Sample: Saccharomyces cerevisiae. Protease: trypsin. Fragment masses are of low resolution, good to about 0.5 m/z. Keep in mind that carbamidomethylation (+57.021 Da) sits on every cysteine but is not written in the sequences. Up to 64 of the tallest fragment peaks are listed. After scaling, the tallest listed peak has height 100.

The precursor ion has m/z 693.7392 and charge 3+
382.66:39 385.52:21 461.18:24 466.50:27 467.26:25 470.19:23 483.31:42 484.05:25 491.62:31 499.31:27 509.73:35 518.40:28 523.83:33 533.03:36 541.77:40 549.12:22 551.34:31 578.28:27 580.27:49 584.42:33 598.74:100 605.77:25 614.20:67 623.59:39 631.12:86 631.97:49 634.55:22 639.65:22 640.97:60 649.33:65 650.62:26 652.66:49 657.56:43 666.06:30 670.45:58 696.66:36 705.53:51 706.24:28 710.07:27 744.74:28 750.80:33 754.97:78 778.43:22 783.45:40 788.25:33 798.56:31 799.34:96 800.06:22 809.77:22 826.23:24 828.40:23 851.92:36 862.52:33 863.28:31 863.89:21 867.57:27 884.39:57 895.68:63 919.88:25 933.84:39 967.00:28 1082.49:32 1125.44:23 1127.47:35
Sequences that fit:
1. KSTAYTSETILTIPLVTLK (0.90)
PTMs: none
Elemental formula: C95H163N21O30
Calculated monoisotopic mass: 2078.1875 Da
Precursor error: +4.0 ppm
Matched intensity: 23%
Cleavages seen: 5 of 18
From protein: Morphogenesis-related protein MSB1 (MSB1, P21339)
Taxon: Saccharomyces cerevisiae
Measured neutral mass: 2078.196 Da
Order not shown by the fragments: K1-Y5, T6-I10, P14-K19
Fragment assignments: [(499.31, "y9^2"), (541.77, "b10^2"), (551.34, "b5"), (598.74, "b11^2"), (649.33, "b12^2"), (670.45, "y6"), (705.53, "b13^2"), (783.45, "y7"), (867.57, "y8-NH3"), (884.39, "y8"), (967.00, "b18^2 or y18-H2O^2"), (1082.49, "b10")]